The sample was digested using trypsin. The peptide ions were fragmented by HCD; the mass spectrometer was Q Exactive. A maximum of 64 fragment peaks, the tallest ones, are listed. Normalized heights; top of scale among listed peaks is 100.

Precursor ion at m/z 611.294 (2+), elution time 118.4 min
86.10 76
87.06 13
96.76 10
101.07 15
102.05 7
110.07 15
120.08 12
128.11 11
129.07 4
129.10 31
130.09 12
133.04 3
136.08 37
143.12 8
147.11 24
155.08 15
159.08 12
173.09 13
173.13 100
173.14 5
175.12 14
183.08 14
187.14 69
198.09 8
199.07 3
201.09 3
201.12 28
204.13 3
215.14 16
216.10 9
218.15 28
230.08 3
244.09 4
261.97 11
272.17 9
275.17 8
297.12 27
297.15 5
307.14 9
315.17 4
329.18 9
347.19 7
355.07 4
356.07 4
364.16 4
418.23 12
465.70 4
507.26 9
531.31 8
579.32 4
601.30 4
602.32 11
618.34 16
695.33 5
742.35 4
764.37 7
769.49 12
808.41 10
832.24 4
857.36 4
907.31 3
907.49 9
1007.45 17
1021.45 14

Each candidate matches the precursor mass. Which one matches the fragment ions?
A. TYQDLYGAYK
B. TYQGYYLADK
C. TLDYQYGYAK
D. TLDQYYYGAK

Selected: D, TLDQYYYGAK. Matches (b and y ions) = 2 for A, 1 for B, 5 for C and 7 for D.

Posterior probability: 99%
Labelled peaks: 86.10 -> L/I immonium | 101.07 -> Q immonium | 129.10 -> y1-H2O | 130.09 -> y1-NH3 | 136.08 -> Y immonium | 147.11 -> y1 | 187.14 -> a2 | 201.12 -> y2-NH3 | 215.14 -> b2 | 218.15 -> y2 | 275.17 -> y3 | 601.30 -> y5 | 764.37 -> y6 | 1007.45 -> y8